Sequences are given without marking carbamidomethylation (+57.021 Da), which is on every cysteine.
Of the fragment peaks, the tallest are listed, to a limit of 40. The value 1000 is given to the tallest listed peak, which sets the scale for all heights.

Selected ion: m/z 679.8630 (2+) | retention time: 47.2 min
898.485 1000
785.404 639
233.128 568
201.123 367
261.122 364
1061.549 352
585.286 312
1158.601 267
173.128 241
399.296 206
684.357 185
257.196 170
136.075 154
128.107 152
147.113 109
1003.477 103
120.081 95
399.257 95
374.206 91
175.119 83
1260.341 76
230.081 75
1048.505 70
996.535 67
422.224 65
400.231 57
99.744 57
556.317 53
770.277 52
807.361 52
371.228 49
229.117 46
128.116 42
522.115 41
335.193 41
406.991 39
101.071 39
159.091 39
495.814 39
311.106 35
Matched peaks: y1 +K at 147.113; y3 +ST at 335.193; y4 +S at 422.224; y5 +Y at 585.286; y6 +V at 684.357; y7 +T at 785.404; y8 +L at 898.485; y9 +Y at 1061.549; y10 +P at 1158.601; b2 +VT at 201.123; b5-18 at 556.317; a2 at 173.128; PY-28 internal at 233.128; PY internal at 261.122; PYL internal at 374.206; imm(Y) at 136.075
Possible identities: {"VTPYLTVYSSTK": "99%"}
Molecular formula: C63H99N13O20; Calculated mass: 1357.7129 Da; Error: -1.1 ppm; Matched intensity: 73%; Cleavages seen: 9 of 11; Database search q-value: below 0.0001; Organism: Schistosoma mansoni; Neutral mass: 1357.711 Da; Order not shown by the fragments: V1-T2, S10-T11

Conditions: Sampled organism(s): Schistosoma mansoni. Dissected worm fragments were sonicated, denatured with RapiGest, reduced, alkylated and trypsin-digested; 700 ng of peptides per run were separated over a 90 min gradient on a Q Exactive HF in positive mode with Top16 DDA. Sample conditions: material: esophageal fragment of adult worm; time: adult, 45 days after mouse infection. Digestion: trypsin. Spectrometer: Q Exactive HF.